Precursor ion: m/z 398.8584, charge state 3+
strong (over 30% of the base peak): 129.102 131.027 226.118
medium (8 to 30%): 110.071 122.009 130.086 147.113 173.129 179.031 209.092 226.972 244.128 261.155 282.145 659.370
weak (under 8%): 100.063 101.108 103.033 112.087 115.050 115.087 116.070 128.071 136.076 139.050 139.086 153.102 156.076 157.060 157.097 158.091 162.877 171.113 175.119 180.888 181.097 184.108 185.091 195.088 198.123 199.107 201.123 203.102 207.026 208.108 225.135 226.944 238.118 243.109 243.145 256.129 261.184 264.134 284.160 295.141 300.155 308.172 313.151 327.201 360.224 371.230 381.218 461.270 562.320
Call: GC[Methylthio]SNKPTTVNK (almost certain, 99%)
Modifications: methylthio (MMTS) blocking on C2
Formula: C47H83N15O17S2
Calculated mass: 1193.5533 Da
Mass error: +0.1 ppm
Matched intensity: 38%
Bonds covered: 7 of 10
Source protein: Protein NEDD1 (NEDD1, Q8NHV4)
Taxon: Homo sapiens
Measured neutral mass: 1193.553 Da
Residues the ladder does not order: G1-C2, S3-K5
Assigned peaks: 147.113: y1, 261.155: y2, 360.224: y3, 461.270: y4, 562.320: y5, 659.370: y6, 207.026: b2, 129.102: y1-18, 130.086: y1-17, 243.145: y2-18, 244.128: y2-17, 179.031: a2, 101.108: Imm-K

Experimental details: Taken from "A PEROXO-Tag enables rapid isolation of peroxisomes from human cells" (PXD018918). The analysed material came from Homo sapiens. Experimental condition: strain: HEK293T; material: whole-cell lysate; extract: none (whole-cell digest); pool: Control-PEROXO and HA-PEROXO cells combined, high pH fractionated. The proteins were cleaved with trypsin. Mass spectrometer used: Q Exactive HF-X.